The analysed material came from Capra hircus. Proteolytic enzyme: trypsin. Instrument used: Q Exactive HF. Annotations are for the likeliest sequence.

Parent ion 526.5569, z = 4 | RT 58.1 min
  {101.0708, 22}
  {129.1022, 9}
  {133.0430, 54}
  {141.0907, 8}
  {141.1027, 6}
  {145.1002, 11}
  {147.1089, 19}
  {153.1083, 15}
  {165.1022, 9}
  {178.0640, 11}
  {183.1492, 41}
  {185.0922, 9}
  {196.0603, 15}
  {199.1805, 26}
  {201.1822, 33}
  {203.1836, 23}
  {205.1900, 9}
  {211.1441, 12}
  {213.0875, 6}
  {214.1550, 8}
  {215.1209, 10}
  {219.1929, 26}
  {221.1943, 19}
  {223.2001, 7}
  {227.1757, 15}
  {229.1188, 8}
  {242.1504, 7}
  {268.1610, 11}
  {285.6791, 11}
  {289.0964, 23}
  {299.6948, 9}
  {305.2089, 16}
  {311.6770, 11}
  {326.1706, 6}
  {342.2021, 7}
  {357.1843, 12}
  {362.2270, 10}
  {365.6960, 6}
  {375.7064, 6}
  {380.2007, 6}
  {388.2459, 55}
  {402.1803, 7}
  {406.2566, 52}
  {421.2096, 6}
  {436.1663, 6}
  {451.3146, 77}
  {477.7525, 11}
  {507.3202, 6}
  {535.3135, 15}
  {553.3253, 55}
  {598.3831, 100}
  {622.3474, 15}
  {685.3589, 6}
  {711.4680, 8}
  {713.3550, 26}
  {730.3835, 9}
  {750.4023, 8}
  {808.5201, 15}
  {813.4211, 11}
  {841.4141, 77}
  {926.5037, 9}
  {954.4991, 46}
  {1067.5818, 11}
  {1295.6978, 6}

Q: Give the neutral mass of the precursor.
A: From (m/z − 1.00728) × 4 we get 2102.198 Da.

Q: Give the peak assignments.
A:
  451.3146 y(1) +K[iTRAQ8plex]
  598.3831 y(2) +F
  299.6948 y(2)(2+)
  711.4680 y(3) +I
  808.5201 y(4) +P
  406.2566 b(1) +[iTRAQ8plex]-T
  553.3253 b(2) +F
  713.3550 b(3) +C[Carbamidomethyl]
  841.4141 b(4) +Q
  954.4991 b(5) +L
  1067.5818 b(6) +I
  1295.6978 b(8) +LD
  535.3135 b(2)-H2O
  685.3589 a(3)
  813.4211 a(4)
  926.5037 a(5)
  183.1492 int(PI-CO)
  185.0922 int(DP-CO)
  199.1805 int(LI-CO)
  211.1441 int(PI)
  213.0875 int(DP)
  214.1550 int(QL-CO)
  227.1757 int(LI)
  229.1188 int(LD)
  242.1504 int(QL)
  289.0964 int(C[Carbamidomethyl]Q)
  326.1706 int(LDP)
  342.2021 int(ILD)
  402.1803 int(C[Carbamidomethyl]QL)
  101.0708 imm. Q
  133.0430 imm. C(cam)
  305.2089 tag ion

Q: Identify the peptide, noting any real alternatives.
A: [iTRAQ8plex]-TFC[Carbamidomethyl]QLILDPIFK[iTRAQ8plex]
Conf.: confident, 99%
Other candidates: nothing close

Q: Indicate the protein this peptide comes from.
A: Elongation factor 2 (EEF2, A0A452EIR1), residues 288 to 299; number of other genes with the same peptide: 2.